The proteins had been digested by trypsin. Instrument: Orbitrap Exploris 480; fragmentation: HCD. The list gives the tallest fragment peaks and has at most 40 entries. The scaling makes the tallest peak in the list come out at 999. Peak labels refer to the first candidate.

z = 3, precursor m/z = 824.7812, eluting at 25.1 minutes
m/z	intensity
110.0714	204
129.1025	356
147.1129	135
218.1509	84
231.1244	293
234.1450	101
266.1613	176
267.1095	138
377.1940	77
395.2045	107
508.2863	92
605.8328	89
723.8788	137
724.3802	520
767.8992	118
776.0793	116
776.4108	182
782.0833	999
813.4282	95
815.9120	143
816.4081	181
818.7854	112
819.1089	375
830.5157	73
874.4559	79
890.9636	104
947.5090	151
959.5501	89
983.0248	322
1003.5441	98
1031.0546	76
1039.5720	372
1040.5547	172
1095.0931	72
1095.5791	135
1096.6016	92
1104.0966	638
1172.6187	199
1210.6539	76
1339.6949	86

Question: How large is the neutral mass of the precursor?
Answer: 2471.322 Da, found by subtracting 1.00728 from the m/z and multiplying the difference by 3.

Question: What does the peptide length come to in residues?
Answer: 21 residues.

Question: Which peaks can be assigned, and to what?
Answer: y1 +K = 147.1129, y2 +S = 234.1450, y7 = 830.5157, y8 +E = 959.5501, y9 +H = 1096.6016, y10 +N = 1210.6539, y10++ = 605.8328, y11 +E = 1339.6949, y15++ = 890.9636, y16++ +I = 947.5090, y17++ +A = 983.0248, y18++ +I = 1039.5720, y19++ +E = 1104.0966, y20++ +H = 1172.6187, y20+++ = 782.0833, b2 +KH = 266.1613, b3 +E = 395.2045, b4 +I = 508.2863, y1-H2O = 129.1025, y18-NH3++ = 1031.0546, y19-H2O++ = 1095.0931, y19-NH3++ = 1095.5791, b3-H2O = 377.1940, precursor-H2O+++ = 818.7854, precursor-NH3+++ = 819.1089, int(HE) = 267.1095, imm(H) = 110.0714

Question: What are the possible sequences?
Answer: KHEIAIEQAIENHEIRVEVSK
Reliability: 99%